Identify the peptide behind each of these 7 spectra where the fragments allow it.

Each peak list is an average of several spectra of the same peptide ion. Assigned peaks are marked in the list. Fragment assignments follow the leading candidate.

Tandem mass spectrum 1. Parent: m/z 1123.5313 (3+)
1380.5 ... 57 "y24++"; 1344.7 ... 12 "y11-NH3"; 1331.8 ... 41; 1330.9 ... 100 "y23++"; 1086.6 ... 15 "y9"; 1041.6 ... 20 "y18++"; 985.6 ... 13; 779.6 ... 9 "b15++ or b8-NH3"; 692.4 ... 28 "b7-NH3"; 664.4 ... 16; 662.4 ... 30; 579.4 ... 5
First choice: NSGFGFVSYDNVISAQHAIQFMNGYFVNNK - low

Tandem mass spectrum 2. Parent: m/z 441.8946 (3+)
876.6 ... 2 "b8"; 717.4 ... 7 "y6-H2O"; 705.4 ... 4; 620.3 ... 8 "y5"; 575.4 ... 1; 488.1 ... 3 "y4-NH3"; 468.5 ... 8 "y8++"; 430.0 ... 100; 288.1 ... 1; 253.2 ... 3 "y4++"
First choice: KFISLDDGWSR - very high

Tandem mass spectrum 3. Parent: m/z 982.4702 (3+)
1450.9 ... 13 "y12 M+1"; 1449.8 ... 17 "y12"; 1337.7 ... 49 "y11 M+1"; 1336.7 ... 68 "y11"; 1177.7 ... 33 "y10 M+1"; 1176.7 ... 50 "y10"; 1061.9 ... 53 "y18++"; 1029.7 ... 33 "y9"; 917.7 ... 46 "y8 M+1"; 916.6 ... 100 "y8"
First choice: TNVS[+79.9663]NDISEDKNVIC[+57.0215]FLNQELALTK - low / T[+79.9663]NVSNDISEDKNVIC[+57.0215]FLNQELALTK - very low / TNVSNDIS[+79.9663]EDKNVIC[+57.0215]FLNQELALTK - very low

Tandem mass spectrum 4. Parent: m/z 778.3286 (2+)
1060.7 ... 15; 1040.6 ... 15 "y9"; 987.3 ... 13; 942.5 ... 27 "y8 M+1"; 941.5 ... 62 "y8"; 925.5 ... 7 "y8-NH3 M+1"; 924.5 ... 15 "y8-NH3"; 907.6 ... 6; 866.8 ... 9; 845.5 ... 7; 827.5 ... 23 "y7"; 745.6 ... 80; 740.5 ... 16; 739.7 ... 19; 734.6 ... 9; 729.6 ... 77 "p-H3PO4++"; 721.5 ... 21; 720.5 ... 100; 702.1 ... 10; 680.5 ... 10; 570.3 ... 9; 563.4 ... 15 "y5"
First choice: QGS[+79.9663]YVNTYMDGLK - moderate / QGSY[+79.9663]VNTYMDGLK - very low

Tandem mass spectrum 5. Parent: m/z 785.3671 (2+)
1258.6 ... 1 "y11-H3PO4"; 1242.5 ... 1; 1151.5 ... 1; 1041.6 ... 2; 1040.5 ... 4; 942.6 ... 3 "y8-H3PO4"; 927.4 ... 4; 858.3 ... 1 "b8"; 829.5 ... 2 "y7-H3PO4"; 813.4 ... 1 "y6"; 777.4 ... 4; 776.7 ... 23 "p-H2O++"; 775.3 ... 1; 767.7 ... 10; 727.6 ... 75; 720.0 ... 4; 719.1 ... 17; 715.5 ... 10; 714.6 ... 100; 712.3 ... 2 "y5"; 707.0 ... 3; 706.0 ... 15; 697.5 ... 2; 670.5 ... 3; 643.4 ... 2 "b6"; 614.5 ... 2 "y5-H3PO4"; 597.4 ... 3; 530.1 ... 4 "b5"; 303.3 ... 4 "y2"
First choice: NVNSDINTS[+79.9663]IEKR - very high

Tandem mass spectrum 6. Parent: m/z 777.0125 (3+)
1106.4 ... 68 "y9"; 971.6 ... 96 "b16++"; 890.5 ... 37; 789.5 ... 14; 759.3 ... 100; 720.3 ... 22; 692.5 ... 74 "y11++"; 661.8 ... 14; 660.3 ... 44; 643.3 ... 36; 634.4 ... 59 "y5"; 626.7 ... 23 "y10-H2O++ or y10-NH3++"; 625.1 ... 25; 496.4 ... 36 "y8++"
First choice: DQVNNFNNNYDQDNVFNVR - low

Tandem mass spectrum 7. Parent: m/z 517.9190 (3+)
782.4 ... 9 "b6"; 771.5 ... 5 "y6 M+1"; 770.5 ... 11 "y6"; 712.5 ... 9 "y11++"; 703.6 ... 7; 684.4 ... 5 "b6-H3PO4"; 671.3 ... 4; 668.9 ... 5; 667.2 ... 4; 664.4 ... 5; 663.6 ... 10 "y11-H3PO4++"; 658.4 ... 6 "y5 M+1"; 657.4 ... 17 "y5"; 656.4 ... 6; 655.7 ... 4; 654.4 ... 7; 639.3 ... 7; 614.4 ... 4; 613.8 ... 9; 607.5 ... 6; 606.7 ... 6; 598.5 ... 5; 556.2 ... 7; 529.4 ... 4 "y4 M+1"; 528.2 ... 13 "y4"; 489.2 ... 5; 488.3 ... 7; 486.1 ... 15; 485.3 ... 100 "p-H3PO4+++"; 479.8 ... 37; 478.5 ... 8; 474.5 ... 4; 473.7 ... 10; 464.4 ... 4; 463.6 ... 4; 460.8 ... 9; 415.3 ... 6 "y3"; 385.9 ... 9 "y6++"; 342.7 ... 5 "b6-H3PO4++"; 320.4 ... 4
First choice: KINS[+79.9663]MQLEIMHK - very high

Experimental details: Sample species: Plasmodium falciparum. How were the ions fragmented? By CID. MS2 resolution: low (0.5 m/z tolerance).